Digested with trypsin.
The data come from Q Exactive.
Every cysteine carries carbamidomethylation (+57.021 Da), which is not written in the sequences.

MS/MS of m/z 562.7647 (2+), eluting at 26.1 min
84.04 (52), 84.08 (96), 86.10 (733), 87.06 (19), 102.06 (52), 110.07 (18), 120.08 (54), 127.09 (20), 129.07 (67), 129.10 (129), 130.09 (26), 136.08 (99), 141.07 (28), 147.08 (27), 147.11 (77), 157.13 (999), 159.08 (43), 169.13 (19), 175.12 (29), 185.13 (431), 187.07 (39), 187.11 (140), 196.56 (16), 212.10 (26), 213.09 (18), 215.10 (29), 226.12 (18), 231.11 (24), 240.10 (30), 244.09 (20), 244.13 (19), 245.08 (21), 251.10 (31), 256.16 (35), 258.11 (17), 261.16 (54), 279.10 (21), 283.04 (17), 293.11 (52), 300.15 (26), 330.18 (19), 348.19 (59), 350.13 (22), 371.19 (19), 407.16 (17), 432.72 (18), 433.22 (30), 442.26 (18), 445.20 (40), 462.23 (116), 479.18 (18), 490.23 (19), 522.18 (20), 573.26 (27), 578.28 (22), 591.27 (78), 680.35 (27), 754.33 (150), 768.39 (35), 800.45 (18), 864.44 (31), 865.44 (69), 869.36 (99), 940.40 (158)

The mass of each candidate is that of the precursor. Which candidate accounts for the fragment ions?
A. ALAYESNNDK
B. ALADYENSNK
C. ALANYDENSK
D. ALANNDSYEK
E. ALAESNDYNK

The answer is B.

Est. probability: 0.99
Explained peaks: [(147.11, "y1"), (261.16, "y2"), (348.19, "y3"), (462.23, "y4"), (591.27, "y5"), (754.33, "y6"), (869.36, "y7"), (940.40, "y8"), (185.13, "b2"), (256.16, "b3"), (371.19, "b4"), (129.10, "y1-H2O"), (130.09, "y1-NH3"), (244.13, "y2-NH3"), (330.18, "y3-H2O"), (445.20, "y4-NH3"), (573.26, "y5-H2O"), (157.13, "a2"), (159.08, "internal AD-CO"), (187.07, "internal AD"), (244.09, "internal EN"), (251.10, "internal DY-CO"), (279.10, "internal DY"), (293.11, "internal YE"), (300.15, "internal LAD"), (350.13, "internal ADY"), (407.16, "internal YEN"), (479.18, "internal ADYE"), (522.18, "internal DYEN"), (84.04, "imm(E-H2O)"), (84.08, "imm(K-NH3)"), (86.10, "imm(L/I)"), (87.06, "imm(N)"), (102.06, "imm(E)"), (136.08, "imm(Y)")]